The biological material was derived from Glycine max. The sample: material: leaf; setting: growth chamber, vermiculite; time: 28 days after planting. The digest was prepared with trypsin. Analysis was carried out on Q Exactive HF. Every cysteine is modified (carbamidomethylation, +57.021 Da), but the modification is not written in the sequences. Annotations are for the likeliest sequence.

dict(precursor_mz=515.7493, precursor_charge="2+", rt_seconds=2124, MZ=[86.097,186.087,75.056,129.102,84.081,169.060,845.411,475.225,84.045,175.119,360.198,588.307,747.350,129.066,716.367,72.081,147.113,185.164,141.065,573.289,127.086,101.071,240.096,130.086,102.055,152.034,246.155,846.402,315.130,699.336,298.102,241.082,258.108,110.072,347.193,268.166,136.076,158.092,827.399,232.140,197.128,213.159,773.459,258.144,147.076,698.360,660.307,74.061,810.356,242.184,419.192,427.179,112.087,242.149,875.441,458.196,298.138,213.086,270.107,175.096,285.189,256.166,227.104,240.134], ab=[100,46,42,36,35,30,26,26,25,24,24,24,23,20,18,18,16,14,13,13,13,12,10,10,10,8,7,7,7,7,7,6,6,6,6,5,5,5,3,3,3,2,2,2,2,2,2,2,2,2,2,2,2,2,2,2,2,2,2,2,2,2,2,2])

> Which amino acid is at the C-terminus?
R, arginine.

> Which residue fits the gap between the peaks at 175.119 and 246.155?
The match is alanine (A): gap 71.036, residue mass 71.037.

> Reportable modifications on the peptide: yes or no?
No, nothing to report.

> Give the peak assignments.
immonium E-H2O 84.05, immonium L/I 86.10, immonium Q 101.07, immonium E 102.06, immonium R-NH3 112.09, a(2) 158.09, b(2)-NH3 169.06, y(1) 175.12, b(2) 186.09, int QE-H2O 240.10, int QL 242.15, y(2) 246.16, int QE 258.11, b(3)-NH3 298.10, b(3) 315.13, y(3) 360.20, y(4)-NH3 458.20, y(4) 475.23, y(5) 588.31, y(6)-H2O 698.36, y(6)-NH3 699.34, y(6) 716.37, y(7)-H2O 827.40, y(7) 845.41

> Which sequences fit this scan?
GQEQLDNAR 99%